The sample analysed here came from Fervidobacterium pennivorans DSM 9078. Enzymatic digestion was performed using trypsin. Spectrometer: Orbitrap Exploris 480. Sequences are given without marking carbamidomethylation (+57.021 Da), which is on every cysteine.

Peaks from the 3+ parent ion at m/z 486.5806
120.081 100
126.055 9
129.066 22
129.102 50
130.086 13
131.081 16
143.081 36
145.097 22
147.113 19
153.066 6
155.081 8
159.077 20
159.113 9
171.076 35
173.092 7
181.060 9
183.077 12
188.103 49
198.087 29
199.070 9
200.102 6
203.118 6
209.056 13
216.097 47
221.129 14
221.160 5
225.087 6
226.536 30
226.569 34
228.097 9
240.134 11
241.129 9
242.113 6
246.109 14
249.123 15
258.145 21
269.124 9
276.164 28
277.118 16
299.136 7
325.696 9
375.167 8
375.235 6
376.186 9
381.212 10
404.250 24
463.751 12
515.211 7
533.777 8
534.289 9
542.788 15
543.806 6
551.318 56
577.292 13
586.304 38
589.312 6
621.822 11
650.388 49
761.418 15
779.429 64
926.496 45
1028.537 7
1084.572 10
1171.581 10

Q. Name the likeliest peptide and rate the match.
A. NTASGTFEVFKEK (confidence 0.99)

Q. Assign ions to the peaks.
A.
120.081,imm(F)
779.429,y6
551.318,y4
129.102,y1-H2O
650.388,y5
188.103,a2
216.097,b2
926.496,y7
586.304,y10^2
198.087,b2-H2O
276.164,y4^2
404.250,y3
145.097,int. TA-CO
258.145,y2-H2O
159.077,int. AS
147.113,y1
277.118,int. FE
131.081,int. AS-CO
542.788,y9^2
249.123,int. TF
761.418,y6-H2O
246.109,int. SGT
221.129,int. TF-CO
130.086,y1-NH3
577.292,y10-H2O^2
463.751,y7^2
621.822,y11^2
381.212,y6-H2O^2
1084.572,y9
1171.581,y10
269.124,b3-H2O
228.097,int. SGT-H2O
325.696,y5^2
534.289,y4-NH3
376.186,int. FEV
199.070,b2-NH3
155.081,int. TA-H2O
533.777,y9-H2O^2
515.211,b6-NH3
173.092,int. TA
375.235,int. VFK

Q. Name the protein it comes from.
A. Phosphate-binding protein (Ferpe_1794, H9UEA4), residues 151 to 163.

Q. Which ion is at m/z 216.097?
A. Ion b2 is the peak at m/z 216.097: the first 2 residues (NT), charge 1+.

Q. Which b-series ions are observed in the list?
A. b2.